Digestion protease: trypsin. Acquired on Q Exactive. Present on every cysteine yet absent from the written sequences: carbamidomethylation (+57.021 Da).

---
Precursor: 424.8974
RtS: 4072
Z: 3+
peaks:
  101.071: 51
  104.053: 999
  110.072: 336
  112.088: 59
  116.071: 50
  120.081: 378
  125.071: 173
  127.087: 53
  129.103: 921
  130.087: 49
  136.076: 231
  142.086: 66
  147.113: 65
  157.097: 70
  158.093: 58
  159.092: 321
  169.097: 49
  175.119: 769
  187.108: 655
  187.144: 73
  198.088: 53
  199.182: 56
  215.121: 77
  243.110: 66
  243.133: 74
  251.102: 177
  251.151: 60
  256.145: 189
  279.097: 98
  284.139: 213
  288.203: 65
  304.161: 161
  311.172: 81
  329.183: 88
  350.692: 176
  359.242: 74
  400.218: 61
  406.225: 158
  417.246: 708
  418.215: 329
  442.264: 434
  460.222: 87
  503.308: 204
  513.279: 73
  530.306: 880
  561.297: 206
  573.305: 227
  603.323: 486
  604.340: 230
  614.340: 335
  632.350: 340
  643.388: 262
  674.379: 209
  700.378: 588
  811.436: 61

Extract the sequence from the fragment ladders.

Precursor: m/z 424.8974; charge: 3+; neutral mass: 1271.670 Da.

Starting from water plus a proton (19.018), the y series reads from the C-terminus:
y1 175.119: +156.101 = R
y2 304.161: +129.042 = E
y3 417.246: +113.085 = L/I
y4 603.323: +186.077 = W
y5 700.378: +97.055 = P
MH+ exceeds the last y ion by 572.30, corresponding to a gap that this step does not resolve

b ions read from the N-terminal end; the starting point is a proton (1.007):
b(n) 329.183: +328.176 = a gap that this step does not resolve
b(n) 442.264: +113.081 = L/I
b(n) 573.305: +131.041 = M

The steps fix [328.176]LMPWLER, where a mass stands for residues that they leave open. L is written for L/I.

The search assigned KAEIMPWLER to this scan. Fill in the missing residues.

KAE accounts for the 328.176 gap (calc. 328.175).
Peptide mass: 1271.670 Da (calculated).

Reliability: 99%
Marked peaks:
175.119 → y1
304.161 → y2
417.246 → y3
603.323 → y4
700.378 → y5
350.692 → y5^2
329.183 → b3
442.264 → b4
573.305 → b5
158.093 → y1-NH3
400.218 → y3-NH3
311.172 → b3-H2O
104.053 → imm. M
112.088 → imm. R-NH3
159.092 → imm. W